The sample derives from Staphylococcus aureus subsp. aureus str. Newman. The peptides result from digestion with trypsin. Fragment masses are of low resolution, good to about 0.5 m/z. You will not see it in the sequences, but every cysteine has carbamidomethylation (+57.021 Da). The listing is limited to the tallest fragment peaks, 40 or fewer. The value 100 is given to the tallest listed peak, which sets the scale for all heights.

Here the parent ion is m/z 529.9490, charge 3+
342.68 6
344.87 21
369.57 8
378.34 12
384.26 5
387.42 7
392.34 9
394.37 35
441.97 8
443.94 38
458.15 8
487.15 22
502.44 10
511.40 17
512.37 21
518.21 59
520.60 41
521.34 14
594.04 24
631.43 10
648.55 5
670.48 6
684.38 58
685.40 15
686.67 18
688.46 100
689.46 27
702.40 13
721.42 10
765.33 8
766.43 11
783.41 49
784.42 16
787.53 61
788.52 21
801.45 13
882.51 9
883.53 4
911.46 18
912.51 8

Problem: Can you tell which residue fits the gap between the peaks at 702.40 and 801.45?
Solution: A difference of 99.05 is observed; it matches valine (V), residue mass 99.07.

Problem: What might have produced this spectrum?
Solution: ESGKANDVVGEQVKK
ID confidence: near certain

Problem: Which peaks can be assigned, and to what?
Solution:
  342.68 b7-H2O++
  344.87 y6++
  384.26 b4-H2O
  392.34 b8-H2O++
  394.37 y7++
  441.97 b9-H2O++
  443.94 y8++
  458.15 y13+++
  487.15 y14+++
  502.44 y4
  594.04 y11++
  631.43 y5
  648.55 b13-H2O++
  670.48 y6-H2O
  686.67 y13++
  688.46 y6
  689.46 y6 13C
  702.40 b7
  787.53 y7
  788.52 y7 13C
  801.45 b8
  882.51 b9-H2O
  883.53 b9-H2O 13C

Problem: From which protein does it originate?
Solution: Triosephosphate isomerase (tpiA, A6QF83), residues 137 to 151.

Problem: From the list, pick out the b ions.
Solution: b7 and b8.

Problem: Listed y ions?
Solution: y4, y5, y6, y7, y8, y11, y13 and y14.

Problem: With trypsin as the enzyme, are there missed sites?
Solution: 2, C-terminal to K4 and K14.